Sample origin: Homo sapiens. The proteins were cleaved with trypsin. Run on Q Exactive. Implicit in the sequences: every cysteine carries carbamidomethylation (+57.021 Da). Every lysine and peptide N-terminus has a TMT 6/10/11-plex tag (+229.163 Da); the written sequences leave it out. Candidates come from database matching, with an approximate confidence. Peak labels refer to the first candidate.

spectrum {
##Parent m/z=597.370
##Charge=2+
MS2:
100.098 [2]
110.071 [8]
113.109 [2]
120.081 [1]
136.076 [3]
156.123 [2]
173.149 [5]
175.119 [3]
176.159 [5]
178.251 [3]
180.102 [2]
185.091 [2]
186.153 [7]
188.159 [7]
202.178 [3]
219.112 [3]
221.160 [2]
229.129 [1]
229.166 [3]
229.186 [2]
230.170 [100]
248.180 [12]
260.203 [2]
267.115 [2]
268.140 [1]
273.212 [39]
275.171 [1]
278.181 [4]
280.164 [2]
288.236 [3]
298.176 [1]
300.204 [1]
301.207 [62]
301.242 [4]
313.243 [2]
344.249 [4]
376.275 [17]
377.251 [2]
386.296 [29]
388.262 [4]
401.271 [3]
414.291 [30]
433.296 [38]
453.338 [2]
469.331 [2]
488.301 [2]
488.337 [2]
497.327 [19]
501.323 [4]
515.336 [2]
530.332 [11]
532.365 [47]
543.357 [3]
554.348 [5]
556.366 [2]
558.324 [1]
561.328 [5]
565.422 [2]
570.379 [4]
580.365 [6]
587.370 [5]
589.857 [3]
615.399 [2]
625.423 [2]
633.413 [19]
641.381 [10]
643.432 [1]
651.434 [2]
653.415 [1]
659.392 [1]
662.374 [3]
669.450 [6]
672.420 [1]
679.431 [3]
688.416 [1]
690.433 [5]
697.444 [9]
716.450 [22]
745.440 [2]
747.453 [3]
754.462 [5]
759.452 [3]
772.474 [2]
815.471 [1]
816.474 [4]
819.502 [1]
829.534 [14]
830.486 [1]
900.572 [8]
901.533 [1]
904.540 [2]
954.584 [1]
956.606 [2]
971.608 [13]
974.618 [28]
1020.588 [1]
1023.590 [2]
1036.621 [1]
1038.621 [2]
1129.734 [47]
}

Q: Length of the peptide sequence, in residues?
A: 7 amino acid residues.

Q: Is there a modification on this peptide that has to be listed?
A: Yes, record oxidation on M3.

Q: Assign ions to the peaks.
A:
* 230.170 = intact tag
* 301.207 = b1
* 532.365 = y3
* 273.212 = a1
* 433.296 = y2
* 414.291 = b2
* 386.296 = a2
* 716.450 = y5-CH4SO
* 633.413 = y4
* 497.327 = b3-CH4SO
* 376.275 = y1
* 829.534 = y6-CH4SO
* 697.444 = b5-CH4SO
* 561.328 = b3
* 754.462 = b6-CH4SO
* 662.374 = b4
* 515.336 = y3-NH3
* 615.399 = y4-H2O

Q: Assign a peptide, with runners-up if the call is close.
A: ALM(ox)TVGK [near certain]

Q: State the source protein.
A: Asparagine--tRNA ligase, cytoplasmic (NARS1, O43776), residues 32 to 38.

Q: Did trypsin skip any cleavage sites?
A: No site was missed.

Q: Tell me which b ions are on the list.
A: b1, b2, b3 and b4.

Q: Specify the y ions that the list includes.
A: y1, y2, y3 and y4.